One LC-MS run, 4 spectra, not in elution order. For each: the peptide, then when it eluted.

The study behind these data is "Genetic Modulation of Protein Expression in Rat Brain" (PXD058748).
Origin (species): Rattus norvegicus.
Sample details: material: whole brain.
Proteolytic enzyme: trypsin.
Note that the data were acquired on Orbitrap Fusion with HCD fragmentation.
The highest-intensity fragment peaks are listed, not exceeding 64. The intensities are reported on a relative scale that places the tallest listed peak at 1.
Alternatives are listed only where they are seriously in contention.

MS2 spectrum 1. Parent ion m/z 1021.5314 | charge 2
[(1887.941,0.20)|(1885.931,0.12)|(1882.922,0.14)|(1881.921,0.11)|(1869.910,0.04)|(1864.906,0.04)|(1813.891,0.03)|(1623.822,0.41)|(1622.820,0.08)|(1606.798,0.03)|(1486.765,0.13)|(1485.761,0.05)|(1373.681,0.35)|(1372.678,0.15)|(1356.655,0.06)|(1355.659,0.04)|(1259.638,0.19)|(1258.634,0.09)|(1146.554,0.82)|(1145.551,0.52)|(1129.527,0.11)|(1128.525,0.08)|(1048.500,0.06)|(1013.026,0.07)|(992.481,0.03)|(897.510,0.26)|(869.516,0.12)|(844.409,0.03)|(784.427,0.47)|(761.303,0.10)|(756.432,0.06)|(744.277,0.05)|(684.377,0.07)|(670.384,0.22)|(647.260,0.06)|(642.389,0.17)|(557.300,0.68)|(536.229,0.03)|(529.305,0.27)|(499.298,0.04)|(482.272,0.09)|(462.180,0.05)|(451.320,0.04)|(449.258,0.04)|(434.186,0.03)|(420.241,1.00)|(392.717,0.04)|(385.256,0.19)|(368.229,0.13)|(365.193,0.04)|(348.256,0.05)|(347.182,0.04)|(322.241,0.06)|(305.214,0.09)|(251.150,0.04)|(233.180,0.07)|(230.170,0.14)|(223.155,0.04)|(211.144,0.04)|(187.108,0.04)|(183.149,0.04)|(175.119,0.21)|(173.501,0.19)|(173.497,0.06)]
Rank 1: [TMTpro]-DHINLPGFC[Carbamidomethyl]GQNPLR
Chance of being right: 0.99
Competing matches: none close
Interpreted peaks: y1 175.12 | y3 385.26 | y4 499.30 | y6 684.38 | y7 844.41 | y9 1048.50 | y10 1145.55 | y11 1258.63 | y12 1372.68 | y13 1485.76 | y14 1622.82 | b1 420.24 | b2 557.30 | b3 670.38 | b4 784.43 | b5 897.51 | y3-17 368.23 | y4-17 482.27 | y10-17 1128.53 | y12-17 1355.66 | a2 529.31 | a3 642.39 | a4 756.43 | a5 869.52 | precursor-17^2 1013.03 | int LP-28 183.15 | int LP 211.14 | int HI-28 223.16 | int HI 251.15 | int HIN 365.19 | int PGFC[Carbamidomethyl] 462.18 | int PGFC[Carbamidomethyl]GQ 647.26 | intact tag 305.21 | y10-17 isotope 1129.53 | y12-17 isotope 1356.66
RT: 70.7 min

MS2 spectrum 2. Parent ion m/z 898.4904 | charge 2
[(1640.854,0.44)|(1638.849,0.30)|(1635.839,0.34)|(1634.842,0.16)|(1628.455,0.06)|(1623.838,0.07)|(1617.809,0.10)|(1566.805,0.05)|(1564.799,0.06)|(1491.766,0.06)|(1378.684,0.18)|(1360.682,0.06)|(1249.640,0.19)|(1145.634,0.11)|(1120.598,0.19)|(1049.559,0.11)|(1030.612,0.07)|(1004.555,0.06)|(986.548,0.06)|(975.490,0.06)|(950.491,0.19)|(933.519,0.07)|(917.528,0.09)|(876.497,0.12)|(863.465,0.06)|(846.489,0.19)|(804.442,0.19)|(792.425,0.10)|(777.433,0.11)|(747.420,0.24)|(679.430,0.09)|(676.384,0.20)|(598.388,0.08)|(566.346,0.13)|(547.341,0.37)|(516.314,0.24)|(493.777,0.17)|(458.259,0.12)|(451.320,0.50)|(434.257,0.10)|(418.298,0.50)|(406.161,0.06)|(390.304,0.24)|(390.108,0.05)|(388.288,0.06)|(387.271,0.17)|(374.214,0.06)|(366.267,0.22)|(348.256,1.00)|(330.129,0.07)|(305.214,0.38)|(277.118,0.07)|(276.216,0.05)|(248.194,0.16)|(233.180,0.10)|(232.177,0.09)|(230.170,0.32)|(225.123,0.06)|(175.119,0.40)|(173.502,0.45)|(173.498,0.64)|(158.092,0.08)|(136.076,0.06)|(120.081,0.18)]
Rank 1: [TMTpro]-IEEAVSAFEELVR
Chance of being right: 0.99
Competing matches: none close
Interpreted peaks: y1 175.12 | y3 387.27 | y4 516.31 | y6 792.43 | y7 863.47 | y8 950.49 | y9 1049.56 | y10 1120.60 | y11 1249.64 | y12 1378.68 | b1 418.30 | b2 547.34 | b3 676.38 | b4 747.42 | b5 846.49 | b6 933.52 | b7 1004.56 | y1-17 158.09 | y12-18 1360.68 | b7-18 986.55 | a1 390.30 | int EEA 330.13 | int FEE 406.16 | imm. F 120.08 | intact tag 305.21
RT: 101.2 min

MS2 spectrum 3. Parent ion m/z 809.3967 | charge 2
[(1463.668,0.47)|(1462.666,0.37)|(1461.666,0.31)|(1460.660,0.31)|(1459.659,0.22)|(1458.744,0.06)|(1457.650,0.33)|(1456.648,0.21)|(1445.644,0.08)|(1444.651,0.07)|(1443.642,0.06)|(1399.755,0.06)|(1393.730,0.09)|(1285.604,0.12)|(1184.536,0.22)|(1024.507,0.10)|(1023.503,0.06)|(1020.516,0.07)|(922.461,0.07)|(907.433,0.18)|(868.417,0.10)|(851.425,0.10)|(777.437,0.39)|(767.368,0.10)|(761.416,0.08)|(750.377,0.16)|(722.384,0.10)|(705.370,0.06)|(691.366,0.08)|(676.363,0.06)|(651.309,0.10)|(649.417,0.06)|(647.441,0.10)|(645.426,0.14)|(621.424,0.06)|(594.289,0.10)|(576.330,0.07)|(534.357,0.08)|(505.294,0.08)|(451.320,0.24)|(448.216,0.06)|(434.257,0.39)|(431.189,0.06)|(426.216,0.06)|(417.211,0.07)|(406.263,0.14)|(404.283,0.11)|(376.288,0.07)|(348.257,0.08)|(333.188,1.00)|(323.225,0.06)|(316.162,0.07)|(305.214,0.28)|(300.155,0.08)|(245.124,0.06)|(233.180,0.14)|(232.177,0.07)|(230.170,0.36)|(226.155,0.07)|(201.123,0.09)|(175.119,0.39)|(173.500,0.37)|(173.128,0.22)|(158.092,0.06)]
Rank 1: [TMTpro]-EC[Carbamidomethyl]GVTATFDASR
Chance of being right: 0.99
Competing matches: none close
Interpreted peaks: y1 175.12 | y3 333.19 | y4 448.22 | y7 767.37 | y8 868.42 | y10 1024.51 | y11 1184.54 | b1 434.26 | b2 594.29 | b3 651.31 | b4 750.38 | b5 851.43 | b6 922.46 | b7 1023.50 | b9 1285.60 | y1-17 158.09 | y2-17 245.12 | y3-17 316.16 | y4-17 431.19 | a1 406.26 | a4 722.38 | intact tag 305.21
RT: 34.9 min

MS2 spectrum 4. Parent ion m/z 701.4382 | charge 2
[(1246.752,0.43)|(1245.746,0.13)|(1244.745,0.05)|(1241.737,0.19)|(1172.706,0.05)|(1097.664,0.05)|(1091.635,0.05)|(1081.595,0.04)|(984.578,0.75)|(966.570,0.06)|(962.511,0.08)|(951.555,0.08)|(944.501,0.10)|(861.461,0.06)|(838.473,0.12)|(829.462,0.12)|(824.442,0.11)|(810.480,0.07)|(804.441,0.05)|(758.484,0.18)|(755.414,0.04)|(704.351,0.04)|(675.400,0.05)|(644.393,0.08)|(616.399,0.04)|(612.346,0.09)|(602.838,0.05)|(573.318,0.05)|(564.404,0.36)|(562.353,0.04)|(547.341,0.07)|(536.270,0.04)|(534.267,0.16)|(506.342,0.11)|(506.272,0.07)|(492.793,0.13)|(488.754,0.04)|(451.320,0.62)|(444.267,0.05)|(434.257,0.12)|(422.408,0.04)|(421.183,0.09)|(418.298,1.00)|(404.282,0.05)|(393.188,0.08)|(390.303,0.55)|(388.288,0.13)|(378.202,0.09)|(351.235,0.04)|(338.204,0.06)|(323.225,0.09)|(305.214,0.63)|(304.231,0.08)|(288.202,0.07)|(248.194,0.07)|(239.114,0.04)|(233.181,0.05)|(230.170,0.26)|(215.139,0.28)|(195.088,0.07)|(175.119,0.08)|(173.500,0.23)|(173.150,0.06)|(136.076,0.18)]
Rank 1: [TMTpro]-LPEGHLK[TMTpro]
Chance of being right: 0.90
Competing matches: none close
Interpreted peaks: y1 451.32 | y2 564.40 | y4 758.48 | y5^2 444.27 | y6 984.58 | y6^2 492.79 | b1 418.30 | b3 644.39 | b5 838.47 | b6 951.56 | y6-18 966.57 | a1 390.30 | a3 616.40 | a5 810.48 | int GH 195.09 | int PEGH 421.18 | int PEGHL 534.27 | intact tag 305.21
RT: 37.1 min